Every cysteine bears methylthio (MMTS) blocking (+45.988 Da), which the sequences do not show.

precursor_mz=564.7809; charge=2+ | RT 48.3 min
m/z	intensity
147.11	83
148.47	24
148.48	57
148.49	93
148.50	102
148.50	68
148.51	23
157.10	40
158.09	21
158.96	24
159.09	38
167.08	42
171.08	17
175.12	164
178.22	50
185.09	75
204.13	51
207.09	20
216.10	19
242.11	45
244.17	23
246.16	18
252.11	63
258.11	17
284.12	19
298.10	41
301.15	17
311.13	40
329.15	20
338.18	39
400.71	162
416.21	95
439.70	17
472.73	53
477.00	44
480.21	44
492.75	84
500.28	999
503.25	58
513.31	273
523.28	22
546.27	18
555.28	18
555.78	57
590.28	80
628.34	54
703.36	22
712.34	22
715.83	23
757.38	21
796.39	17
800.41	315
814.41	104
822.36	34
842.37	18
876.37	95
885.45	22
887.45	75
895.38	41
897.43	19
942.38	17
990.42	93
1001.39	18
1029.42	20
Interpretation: SGPSPLSSPN[Deamidated]GK [95%]
Modifications: deamidation on N10
Formula: C47H77N13O19
Bond coverage: 9 of 11
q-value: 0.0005
Protein: Ankyrin repeat domain-containing protein 17 (Ankrd17, Q99NH0)
Position in protein: 1689-1700
Taxon: Mus musculus
Precursor neutral mass: 1127.547 Da
Fragment assignments:
y1 147.11
y2 204.13
b3 242.11
y3-H2O 301.15
b4-H2O 311.13
b4 329.15
y8(2+) 400.71
y4 416.21
y10(2+) 492.75
y5 503.25
precursor-H2O(2+) 555.78
y6 590.28
y7 703.36
y8 800.41
y9 887.45

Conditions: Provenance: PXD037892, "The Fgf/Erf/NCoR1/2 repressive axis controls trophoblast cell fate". The specimen is from Mus musculus. The sample: strain: TSGFP trophoblast stem cell line; material: trophoblast stem cells; genotype: Tbl1x-3xFlag overexpression; treatment: PD0325901; dose: 3 µM; extract: anti-FLAG co-immunoprecipitation of nuclear extract, on-bead digest; method: Orbitrap Fusion Lumos. Protease used: trypsin. Tandem mass spectra were obtained by HCD.